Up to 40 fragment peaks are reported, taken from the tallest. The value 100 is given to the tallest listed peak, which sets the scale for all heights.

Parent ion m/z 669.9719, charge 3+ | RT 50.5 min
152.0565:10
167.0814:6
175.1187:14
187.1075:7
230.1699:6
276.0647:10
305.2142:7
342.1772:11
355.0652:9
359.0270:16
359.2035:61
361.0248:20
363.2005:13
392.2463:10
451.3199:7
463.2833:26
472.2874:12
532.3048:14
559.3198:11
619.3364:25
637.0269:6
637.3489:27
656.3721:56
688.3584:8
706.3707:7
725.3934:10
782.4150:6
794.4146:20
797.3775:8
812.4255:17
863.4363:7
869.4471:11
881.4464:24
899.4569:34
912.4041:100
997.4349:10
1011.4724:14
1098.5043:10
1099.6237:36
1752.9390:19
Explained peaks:
y1 175.1187
y3 359.2035
y4 472.2874
y5 559.3198
y6 656.3721
y9 997.4349
b1 392.2463
b2 463.2833
b4 637.3489
b5 797.3775
b6 912.4041
b7 1011.4724
b8 1098.5043
y3-NH3 342.1772
y7-H3PO4 725.3934
y7-H3PO4^2 363.2005
y8-H3PO4 812.4255
y9-H3PO4 899.4569
b3-H2O 532.3048
b4-H2O 619.3364
internal VS 187.1075
internal C[+57.0215]D 276.0647
whole tag 305.2142
Peptide: [+304.2071]-SASSC[+57.0215]DVSSS[+79.9663]PSLPSR
Assignment confidence: 98%
Molecular formula: C71[13C]7H132N21[15N]2O34PS
Calculated monoisotopic mass: 2006.8941 Da
Matched intensity: 70%
Bonds covered: 12 of 15
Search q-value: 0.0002
Precursor neutral mass: 2006.894 Da

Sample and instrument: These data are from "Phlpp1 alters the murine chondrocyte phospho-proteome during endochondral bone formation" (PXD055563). Organism: Mus musculus. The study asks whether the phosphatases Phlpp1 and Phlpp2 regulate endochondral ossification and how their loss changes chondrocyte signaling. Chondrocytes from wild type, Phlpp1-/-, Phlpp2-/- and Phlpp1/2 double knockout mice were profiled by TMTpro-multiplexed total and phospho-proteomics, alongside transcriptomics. Recorded for this sample: material: chondrocytes; extract: phosphopeptide enriched (Fe-NTA); fraction: 10. The digestion used trypsin. Run on Orbitrap Fusion Lumos.